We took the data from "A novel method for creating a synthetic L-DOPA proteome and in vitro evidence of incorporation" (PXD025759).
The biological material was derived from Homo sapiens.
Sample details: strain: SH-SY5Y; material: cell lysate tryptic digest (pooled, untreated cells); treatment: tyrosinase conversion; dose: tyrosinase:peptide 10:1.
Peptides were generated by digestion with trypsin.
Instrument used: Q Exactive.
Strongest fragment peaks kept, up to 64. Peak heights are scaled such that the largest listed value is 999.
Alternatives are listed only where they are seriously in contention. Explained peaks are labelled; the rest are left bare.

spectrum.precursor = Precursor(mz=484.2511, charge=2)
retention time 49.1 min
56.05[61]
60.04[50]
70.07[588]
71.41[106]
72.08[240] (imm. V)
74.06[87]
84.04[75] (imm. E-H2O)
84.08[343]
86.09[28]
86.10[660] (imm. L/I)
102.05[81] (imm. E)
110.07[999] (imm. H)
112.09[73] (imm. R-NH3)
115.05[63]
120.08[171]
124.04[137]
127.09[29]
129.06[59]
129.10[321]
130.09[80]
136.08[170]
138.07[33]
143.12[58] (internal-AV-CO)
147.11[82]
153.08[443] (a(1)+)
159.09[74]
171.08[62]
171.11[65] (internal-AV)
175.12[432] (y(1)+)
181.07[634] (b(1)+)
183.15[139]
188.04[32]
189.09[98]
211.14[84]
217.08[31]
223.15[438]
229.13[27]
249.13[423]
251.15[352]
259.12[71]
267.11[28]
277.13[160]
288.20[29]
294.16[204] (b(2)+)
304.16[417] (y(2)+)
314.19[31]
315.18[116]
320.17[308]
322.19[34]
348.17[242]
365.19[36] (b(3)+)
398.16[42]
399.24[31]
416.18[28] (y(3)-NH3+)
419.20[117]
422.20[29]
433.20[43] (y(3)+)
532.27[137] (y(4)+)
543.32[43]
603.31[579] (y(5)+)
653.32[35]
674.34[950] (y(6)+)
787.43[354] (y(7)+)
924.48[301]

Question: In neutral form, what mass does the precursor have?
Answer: First m/z − 1.00728, then × 2: 966.488 Da.

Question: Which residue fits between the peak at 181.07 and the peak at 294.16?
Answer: The step is 113.09; leucine or isoleucine (L/I) has residue mass 113.08 and matches it.

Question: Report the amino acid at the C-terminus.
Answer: Residue: arginine (R).

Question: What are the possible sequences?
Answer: (carb)-HLAAVEER (90%)

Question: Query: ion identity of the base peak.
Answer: The m/z 110.07 peak is imm. H, meaning the immonium ion of histidine.

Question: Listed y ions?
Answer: y1, y2, y3, y4, y5, y6 and y7.